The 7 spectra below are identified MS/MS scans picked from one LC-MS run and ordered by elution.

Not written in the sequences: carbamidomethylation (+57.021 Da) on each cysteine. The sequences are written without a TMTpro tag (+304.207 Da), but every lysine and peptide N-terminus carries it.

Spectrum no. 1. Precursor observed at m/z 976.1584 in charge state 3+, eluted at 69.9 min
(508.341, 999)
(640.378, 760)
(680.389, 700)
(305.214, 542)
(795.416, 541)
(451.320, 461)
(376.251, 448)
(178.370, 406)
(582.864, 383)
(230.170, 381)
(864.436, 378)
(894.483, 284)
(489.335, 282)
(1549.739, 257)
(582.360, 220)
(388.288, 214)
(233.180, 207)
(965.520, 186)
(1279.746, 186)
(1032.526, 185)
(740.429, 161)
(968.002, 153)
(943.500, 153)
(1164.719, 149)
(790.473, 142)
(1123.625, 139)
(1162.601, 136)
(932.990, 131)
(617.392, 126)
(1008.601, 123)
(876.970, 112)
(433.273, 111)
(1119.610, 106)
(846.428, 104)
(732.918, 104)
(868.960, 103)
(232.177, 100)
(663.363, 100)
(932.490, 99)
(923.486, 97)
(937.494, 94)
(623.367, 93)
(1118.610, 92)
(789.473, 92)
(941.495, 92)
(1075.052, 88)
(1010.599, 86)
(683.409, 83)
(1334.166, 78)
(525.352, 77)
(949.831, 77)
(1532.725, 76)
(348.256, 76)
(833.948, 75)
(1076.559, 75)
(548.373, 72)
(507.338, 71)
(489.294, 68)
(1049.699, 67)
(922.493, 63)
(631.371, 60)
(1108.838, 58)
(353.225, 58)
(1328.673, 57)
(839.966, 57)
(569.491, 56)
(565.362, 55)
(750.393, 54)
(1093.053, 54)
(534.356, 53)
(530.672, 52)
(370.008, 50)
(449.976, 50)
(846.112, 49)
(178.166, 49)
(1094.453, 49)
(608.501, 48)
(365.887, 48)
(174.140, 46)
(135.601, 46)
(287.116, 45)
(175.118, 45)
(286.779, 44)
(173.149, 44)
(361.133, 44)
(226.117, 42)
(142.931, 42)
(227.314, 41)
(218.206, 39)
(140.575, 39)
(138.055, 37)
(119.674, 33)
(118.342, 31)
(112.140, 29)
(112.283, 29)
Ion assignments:
305.214 → cleaved tag
348.256 → a1+
376.251 → b1+
451.320 → y1+
489.335 → b2+
508.341 → y2+
525.352 → b4++
582.864 → b5++
617.392 → b3+
623.367 → y3+
631.371 → b6-H2O++
640.378 → b6++
663.363 → y4-NH3+
680.389 → y4+
732.918 → b8++
789.473 → internal IQKD
795.416 → y5+
833.948 → b10++
894.483 → y6+
932.490 → b12-H3PO4++
932.990 → b12-H3PO4++ iso1
943.500 → p-H3PO4+++
965.520 → y7+
968.002 → b13-H3PO4++
1049.699 → b4+
1075.052 → b15-H3PO4++
1076.559 → y8-NH3+
1162.601 → y9-H3PO4+
1164.719 → b5+
1279.746 → b6+
1549.739 → y13-H3PO4+
Top hit: AIQKDDGQSDS[+79.9663]QAVDGDGK [0.95]
Theoretical neutral mass: 2925.4539 Da
Species: Mus musculus
Measured neutral mass: 2925.453 Da

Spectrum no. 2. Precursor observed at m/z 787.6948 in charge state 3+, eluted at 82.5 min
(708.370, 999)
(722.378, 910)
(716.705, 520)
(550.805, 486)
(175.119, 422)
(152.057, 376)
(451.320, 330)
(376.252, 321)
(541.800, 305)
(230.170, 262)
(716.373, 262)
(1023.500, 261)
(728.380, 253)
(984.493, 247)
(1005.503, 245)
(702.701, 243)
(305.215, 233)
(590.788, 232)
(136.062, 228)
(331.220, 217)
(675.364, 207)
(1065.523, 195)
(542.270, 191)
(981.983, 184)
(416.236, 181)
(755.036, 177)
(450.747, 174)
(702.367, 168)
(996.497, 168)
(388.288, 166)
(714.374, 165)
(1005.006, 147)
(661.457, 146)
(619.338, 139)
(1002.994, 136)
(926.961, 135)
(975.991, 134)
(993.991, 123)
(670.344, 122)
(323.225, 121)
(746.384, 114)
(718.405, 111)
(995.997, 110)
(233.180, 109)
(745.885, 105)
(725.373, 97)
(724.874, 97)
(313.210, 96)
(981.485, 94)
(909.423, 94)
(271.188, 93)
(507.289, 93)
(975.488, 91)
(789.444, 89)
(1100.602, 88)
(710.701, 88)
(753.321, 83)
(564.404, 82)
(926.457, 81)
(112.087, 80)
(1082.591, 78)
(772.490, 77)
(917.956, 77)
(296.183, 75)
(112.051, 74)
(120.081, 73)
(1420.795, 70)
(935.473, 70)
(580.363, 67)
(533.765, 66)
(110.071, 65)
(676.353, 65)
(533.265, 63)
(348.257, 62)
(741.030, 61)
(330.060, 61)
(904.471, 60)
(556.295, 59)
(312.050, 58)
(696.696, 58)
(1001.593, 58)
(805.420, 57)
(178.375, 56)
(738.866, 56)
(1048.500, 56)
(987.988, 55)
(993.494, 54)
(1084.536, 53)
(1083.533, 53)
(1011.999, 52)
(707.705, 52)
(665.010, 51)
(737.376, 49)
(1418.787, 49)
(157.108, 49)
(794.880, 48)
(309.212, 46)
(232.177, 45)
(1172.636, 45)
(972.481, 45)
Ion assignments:
112.087 → imm. R-NH3
157.108 → y1-H2O+
175.119 → y1+
305.215 → cleaved tag
313.210 → y2-H2O+
331.220 → y2+
348.257 → a1+
376.252 → b1+
416.236 → b5++
450.747 → b6-H3PO4++
507.289 → b7-H3PO4++
533.265 → y8-H2O++
533.765 → y8-H2O++ iso1
542.270 → y8++
556.295 → y4-H2O+
590.788 → b8-H3PO4++
675.364 → b4+
755.036 → p-H3PO4+++
794.880 → y12-H3PO4++
909.423 → b13-H3PO4++
1065.523 → y8-H2O+
1083.533 → y8+
1084.536 → y8+ iso1
Top hit: APSDRS[+79.9663]LS[+79.9663]PPWEQDRR [0.99]
Theoretical neutral mass: 2360.0636 Da
Species: Mus musculus
Measured neutral mass: 2360.063 Da

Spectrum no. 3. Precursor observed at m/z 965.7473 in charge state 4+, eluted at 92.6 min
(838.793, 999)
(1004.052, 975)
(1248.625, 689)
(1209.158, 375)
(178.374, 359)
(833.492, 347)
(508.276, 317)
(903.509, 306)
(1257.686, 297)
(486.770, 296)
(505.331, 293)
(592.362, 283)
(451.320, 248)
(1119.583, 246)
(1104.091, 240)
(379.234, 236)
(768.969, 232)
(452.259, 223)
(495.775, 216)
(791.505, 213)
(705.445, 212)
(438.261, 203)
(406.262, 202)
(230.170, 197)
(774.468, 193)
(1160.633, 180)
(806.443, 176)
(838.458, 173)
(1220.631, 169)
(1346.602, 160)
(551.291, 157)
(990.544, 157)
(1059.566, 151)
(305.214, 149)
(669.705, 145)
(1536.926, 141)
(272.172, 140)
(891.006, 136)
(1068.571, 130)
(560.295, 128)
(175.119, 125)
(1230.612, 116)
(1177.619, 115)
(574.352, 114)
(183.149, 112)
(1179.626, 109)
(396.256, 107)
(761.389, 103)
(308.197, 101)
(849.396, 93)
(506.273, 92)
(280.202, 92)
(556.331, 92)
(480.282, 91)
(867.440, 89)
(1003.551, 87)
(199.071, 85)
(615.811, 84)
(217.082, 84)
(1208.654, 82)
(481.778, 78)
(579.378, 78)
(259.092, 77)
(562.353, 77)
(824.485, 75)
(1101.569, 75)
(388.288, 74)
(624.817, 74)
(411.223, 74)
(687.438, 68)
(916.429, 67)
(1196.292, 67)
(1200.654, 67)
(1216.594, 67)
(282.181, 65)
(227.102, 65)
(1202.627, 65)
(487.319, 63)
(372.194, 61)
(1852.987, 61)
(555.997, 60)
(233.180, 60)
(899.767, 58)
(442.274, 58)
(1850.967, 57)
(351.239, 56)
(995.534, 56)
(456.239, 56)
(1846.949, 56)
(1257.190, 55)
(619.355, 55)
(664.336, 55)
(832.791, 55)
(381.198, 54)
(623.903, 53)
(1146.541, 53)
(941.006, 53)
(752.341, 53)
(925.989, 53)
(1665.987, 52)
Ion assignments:
175.119 → y1+
199.071 → internal ES-H2O
217.082 → internal ES
227.102 → internal EP
259.092 → internal EE
282.181 → internal PLA
305.214 → cleaved tag
308.197 → internal PPL
379.234 → internal PPLA
396.256 → y4++
406.262 → b1+
411.223 → internal PLAE
487.319 → b2-H2O+
505.331 → b2+
508.276 → internal PPLAE
555.997 → y9+++
556.331 → y9+++ iso1
562.353 → internal KE
574.352 → b3-H2O+
592.362 → b3+
669.705 → y12+++
687.438 → b4-H2O+
705.445 → b4+
768.969 → y8++
774.468 → b5-H3PO4+
791.505 → y4+
806.443 → y16+++
824.485 → y9-H2O++
833.492 → y9++
838.793 → y17+++
891.006 → y10++
903.509 → b6-H3PO4+
990.544 → b7-H3PO4+
995.534 → y12-NH3++
1004.052 → y12++
1059.566 → y13-H2O++
1068.571 → y13++
1104.091 → y14++
1119.583 → b8-H3PO4+
1160.633 → y15++
1200.654 → y16-NH3++
1209.158 → y16++
1248.625 → b9-H3PO4+
1257.686 → y17++
1346.602 → b9+
1536.926 → y8+
1665.987 → y9+
Top hit: TVSIS[+79.9663]ESEEPPLAEPEDEPSKEPSKR [0.90]; alternatively TVSISES[+79.9663]EEPPLAEPEDEPSKEPSKR [0.10]
Theoretical neutral mass: 3858.9598 Da
Species: Mus musculus
Measured neutral mass: 3858.960 Da

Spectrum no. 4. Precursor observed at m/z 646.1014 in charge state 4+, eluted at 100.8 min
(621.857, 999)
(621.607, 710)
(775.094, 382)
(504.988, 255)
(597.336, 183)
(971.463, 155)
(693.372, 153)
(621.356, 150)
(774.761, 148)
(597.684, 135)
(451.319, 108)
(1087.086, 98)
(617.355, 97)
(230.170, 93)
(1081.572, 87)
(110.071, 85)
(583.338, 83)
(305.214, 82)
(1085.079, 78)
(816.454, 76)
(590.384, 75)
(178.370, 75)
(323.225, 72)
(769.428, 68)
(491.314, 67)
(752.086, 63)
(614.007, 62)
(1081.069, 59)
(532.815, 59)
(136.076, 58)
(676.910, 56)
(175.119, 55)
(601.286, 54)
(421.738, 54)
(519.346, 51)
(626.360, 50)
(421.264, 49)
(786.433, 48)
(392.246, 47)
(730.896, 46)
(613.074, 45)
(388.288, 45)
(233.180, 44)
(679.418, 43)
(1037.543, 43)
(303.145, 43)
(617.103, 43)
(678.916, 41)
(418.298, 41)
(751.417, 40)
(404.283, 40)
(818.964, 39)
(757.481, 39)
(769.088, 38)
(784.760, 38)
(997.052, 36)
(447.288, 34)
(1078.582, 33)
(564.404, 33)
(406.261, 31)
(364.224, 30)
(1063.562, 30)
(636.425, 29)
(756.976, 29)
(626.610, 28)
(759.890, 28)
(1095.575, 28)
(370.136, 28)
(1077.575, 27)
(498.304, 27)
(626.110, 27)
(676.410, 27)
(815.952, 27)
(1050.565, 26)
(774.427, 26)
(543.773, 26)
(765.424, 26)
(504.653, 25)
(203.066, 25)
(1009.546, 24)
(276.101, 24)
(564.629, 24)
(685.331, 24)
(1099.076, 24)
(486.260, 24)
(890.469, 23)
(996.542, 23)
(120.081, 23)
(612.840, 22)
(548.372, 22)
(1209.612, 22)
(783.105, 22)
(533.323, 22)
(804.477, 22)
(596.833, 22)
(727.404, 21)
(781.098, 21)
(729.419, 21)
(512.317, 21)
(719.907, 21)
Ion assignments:
120.081 → imm. F
136.076 → imm. Y
175.119 → y1+
305.214 → cleaved tag
392.246 → b1+
421.264 → y4++
491.314 → b2+
512.317 → y6-H3PO4++
621.607 → p-H3PO4++++
621.857 → p-H3PO4++++ iso1
693.372 → b4+
730.896 → b8++
756.976 → y8-H3PO4++
757.481 → y8-H3PO4++ iso1
971.463 → b6+
997.052 → y12-H3PO4++
1095.575 → y13++
Top hit: SVSDYDGKLS[+79.9663]SFKR [0.85]; alternatively SVSDYDGKLSS[+79.9663]FKR [0.10]
Theoretical neutral mass: 2580.3771 Da
Species: Mus musculus
Measured neutral mass: 2580.376 Da

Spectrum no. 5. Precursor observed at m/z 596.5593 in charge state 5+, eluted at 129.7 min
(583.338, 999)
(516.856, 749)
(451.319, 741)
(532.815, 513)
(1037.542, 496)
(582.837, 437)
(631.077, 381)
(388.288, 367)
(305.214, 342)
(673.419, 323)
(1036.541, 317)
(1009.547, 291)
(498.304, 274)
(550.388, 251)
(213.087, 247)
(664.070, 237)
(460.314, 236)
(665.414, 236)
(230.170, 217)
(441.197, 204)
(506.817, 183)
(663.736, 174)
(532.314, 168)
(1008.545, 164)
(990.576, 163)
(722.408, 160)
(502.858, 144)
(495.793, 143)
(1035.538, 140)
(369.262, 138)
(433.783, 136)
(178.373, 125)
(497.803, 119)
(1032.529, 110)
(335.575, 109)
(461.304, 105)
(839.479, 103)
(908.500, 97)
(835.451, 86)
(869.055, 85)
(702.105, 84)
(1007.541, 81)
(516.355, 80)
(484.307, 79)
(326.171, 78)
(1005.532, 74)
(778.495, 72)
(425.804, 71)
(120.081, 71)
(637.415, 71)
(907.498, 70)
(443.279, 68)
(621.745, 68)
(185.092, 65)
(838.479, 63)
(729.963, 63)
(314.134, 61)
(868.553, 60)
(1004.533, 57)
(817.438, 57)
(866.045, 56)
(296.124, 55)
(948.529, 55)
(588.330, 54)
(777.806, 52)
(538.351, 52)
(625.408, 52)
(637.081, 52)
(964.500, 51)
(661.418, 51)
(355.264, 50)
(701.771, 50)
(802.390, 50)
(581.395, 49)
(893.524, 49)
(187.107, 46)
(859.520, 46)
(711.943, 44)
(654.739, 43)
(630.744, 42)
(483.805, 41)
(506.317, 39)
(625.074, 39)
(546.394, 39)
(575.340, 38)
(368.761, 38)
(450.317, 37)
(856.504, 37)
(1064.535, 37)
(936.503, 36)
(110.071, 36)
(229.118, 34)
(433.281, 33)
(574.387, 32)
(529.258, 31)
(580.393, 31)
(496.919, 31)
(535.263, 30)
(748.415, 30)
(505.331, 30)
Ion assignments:
296.124 → internal PTD-H2O
305.214 → cleaved tag
314.134 → internal PTD
326.171 → internal PDL
369.262 → b1++
425.804 → b2++
441.197 → internal PDLD
451.319 → y1+
460.314 → b3-H3PO4++
495.793 → y6++
516.856 → b4-H3PO4++
550.388 → y2+
661.418 → internal DLK
663.736 → b9+++
664.070 → b9+++ iso1
665.414 → y3+
673.419 → b7-H3PO4++
711.943 → y7++
722.408 → b7++
729.963 → b8-H3PO4++
778.495 → y4+
859.520 → internal PTDLK
893.524 → y5+
990.576 → y6+
Top hit: KLS[+79.9663]LPTDLKPDLDVK [0.99]
Theoretical neutral mass: 2977.7611 Da
Species: Mus musculus
Measured neutral mass: 2977.760 Da

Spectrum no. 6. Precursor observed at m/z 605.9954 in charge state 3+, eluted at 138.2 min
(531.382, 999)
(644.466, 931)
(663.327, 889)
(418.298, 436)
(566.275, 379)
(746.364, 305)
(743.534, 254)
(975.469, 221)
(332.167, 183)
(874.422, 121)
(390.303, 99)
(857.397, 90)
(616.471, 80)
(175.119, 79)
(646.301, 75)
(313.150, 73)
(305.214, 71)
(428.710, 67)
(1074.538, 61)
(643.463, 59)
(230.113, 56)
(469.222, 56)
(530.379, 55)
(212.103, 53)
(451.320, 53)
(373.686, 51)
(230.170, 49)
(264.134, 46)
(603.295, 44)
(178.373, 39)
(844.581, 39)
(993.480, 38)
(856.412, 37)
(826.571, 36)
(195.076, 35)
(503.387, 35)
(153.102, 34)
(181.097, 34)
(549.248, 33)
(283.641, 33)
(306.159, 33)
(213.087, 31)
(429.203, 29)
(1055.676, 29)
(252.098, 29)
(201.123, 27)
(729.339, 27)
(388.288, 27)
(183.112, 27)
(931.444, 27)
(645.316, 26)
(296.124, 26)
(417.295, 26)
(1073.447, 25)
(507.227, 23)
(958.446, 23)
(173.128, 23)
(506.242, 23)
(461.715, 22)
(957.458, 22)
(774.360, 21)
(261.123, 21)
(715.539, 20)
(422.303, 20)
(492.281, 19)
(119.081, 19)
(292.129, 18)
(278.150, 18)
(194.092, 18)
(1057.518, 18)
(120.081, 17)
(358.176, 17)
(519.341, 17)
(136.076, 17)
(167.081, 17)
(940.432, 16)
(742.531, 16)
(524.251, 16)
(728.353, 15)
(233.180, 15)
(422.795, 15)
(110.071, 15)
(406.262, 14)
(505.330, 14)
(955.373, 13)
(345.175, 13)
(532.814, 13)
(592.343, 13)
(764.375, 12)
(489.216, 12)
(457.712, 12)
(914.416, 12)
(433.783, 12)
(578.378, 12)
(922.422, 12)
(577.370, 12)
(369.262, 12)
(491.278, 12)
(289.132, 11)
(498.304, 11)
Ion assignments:
136.076 → imm. Y
173.128 → internal VT-CO
175.119 → y1+
183.112 → internal VT-H2O
201.123 → internal VT
212.103 → internal TQ-H2O
230.113 → internal TQ
261.123 → internal PY
283.641 → y4++
289.132 → y2-NH3+
305.214 → cleaved tag
306.159 → y2+
332.167 → y5++
358.176 → internal PPY
373.686 → y6-H3PO4++
390.303 → a1+
418.298 → b1+
429.203 → y10+++
469.222 → y3+
489.216 → internal PPYM
503.387 → a2+
531.382 → b2+
549.248 → y4-NH3+
566.275 → y4+
616.471 → a3+
644.466 → b3+
646.301 → y5-NH3+
663.327 → y5+
715.539 → a4+
743.534 → b4+
746.364 → y6-H3PO4+
826.571 → b5-H2O+
844.581 → b5+
874.422 → y7-H3PO4+
955.373 → y7-NH3+
975.469 → y8-H3PO4+
1055.676 → b7-H3PO4+
1073.447 → y8+
1074.538 → y9-H3PO4+
Top hit: ILIVTQT[+79.9663]PPYMR [0.99]
Theoretical neutral mass: 1814.9690 Da
Species: Mus musculus
Measured neutral mass: 1814.964 Da

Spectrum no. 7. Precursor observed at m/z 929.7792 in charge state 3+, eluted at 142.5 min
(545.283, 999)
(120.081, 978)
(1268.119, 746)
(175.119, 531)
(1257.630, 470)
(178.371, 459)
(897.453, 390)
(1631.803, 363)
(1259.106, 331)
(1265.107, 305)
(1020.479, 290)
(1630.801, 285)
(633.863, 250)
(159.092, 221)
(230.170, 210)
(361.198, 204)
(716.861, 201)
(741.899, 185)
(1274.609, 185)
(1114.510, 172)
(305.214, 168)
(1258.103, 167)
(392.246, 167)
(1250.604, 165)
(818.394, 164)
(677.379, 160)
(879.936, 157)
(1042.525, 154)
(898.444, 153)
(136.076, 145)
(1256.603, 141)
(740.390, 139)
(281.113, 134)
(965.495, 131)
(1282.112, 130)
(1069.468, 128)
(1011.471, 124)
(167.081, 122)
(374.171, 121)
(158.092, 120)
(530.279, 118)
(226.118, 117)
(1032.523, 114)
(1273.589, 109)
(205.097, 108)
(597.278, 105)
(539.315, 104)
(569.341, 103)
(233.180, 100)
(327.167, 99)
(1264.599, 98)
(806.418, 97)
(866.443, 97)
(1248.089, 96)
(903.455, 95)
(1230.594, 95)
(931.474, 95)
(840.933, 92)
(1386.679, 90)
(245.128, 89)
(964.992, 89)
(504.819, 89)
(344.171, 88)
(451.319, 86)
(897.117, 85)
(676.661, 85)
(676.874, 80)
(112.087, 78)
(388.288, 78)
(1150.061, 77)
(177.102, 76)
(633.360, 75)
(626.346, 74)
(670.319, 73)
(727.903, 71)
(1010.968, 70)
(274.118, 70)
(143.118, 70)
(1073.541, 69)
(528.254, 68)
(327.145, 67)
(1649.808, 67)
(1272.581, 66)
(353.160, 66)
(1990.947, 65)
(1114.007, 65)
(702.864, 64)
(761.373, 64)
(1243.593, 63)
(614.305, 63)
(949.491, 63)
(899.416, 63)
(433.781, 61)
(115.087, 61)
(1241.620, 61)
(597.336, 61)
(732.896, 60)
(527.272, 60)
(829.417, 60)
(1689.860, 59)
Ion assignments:
112.087 → imm. R-NH3
120.081 → imm. F
136.076 → imm. Y
158.092 → y1-NH3+
159.092 → imm. W
175.119 → y1+
177.102 → internal GF-CO
205.097 → internal GF
226.118 → internal PQ
245.128 → internal PF
274.118 → internal SW
305.214 → cleaved tag
327.167 → internal PQT
344.171 → y2-NH3+
361.198 → y2+
374.171 → internal PFE
392.246 → b1+
527.272 → y4-H2O+
528.254 → y4-NH3+
530.279 → b6++
539.315 → b2+
545.283 → y4+
614.305 → y5-H3PO4+
626.346 → b3+
716.861 → b9++
740.390 → b4+
761.373 → y6-H3PO4+
818.394 → y7-H3PO4+
829.417 → b11++
879.936 → b12++
897.117 → p-H3PO4+++
903.455 → b5+
931.474 → y8-H3PO4+
964.992 → b14++
965.495 → b14++ iso1
1032.523 → y9-H3PO4+
1042.525 → b6-NH3+
1257.630 → y11-H3PO4+
1386.679 → y12-H3PO4+
1630.801 → y14-H3PO4+
1631.803 → y14-H3PO4+ iso1
Top hit: SFSNYRPFEPQTLGFS[+79.9663]PSWR [0.99]
Theoretical neutral mass: 2786.3179 Da
Species: Mus musculus
Measured neutral mass: 2786.316 Da

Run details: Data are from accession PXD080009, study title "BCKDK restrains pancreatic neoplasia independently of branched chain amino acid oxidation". Material from Mus musculus was analysed. Recorded for this sample: material: pancreas tissue; extract: phosphopeptide enrichment (Fe-NTA). Enzyme used for proteolysis: trypsin. Fragment spectra were generated by HCD and measured on Orbitrap Fusion Lumos.